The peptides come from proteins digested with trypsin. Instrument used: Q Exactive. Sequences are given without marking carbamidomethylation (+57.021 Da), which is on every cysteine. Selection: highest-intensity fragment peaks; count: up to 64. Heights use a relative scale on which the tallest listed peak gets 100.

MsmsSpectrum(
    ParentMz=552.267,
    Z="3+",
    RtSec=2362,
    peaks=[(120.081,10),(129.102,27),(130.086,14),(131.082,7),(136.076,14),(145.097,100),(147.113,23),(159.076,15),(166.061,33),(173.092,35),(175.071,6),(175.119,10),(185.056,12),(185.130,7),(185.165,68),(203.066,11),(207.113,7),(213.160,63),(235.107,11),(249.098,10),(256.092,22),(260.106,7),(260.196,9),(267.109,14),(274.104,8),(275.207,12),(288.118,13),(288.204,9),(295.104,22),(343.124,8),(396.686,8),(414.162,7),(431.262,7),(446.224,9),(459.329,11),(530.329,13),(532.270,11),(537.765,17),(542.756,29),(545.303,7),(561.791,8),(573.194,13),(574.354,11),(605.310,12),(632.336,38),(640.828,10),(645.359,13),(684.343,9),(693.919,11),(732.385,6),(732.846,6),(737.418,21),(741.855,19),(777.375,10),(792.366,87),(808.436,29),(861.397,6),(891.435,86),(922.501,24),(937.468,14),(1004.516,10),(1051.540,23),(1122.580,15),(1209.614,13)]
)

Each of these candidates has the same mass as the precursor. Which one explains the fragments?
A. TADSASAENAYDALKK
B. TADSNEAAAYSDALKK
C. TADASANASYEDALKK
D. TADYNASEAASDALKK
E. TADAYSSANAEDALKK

Choice A, TADSASAENAYDALKK. The number of matched b and y ions is 17 for A, 10 for B, 11 for C, 9 for D and 9 for E.

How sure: 99%
Annotated peaks: 147.113 [y1 +K]; 275.207 [y2 +K]; 459.329 [y4 +AL]; 574.354 [y5 +D]; 737.418 [y6 +Y]; 922.501 [y8 +NA]; 1051.540 [y9 +E]; 1122.580 [y10 +A]; 561.791 [y10^2]; 1209.614 [y11 +S]; 605.310 [y11^2]; 640.828 [y12^2 +A]; 684.343 [y13^2 +S]; 741.855 [y14^2 +D]; 777.375 [y15^2 +A]; 173.092 [b2 +TA]; 288.118 [b3 +D]; 129.102 [y1-H2O]; 130.086 [y1-NH3]; 732.846 [y14-H2O^2]; 145.097 [a2]; 256.092 [internal ADS-H2O]; 274.104 [internal ADS]; 136.076 [Y immonium]
Probable co-eluting peptide: VLVCSQEIR, charge 2, m/z 552.30; its peaks: 175.119 [y1]; 213.160 [b2]; 288.204 [y2]; 545.303 [y4]; 632.336 [y5]; 792.366 [y6]; 891.435 [y7]; 1004.516 [y8]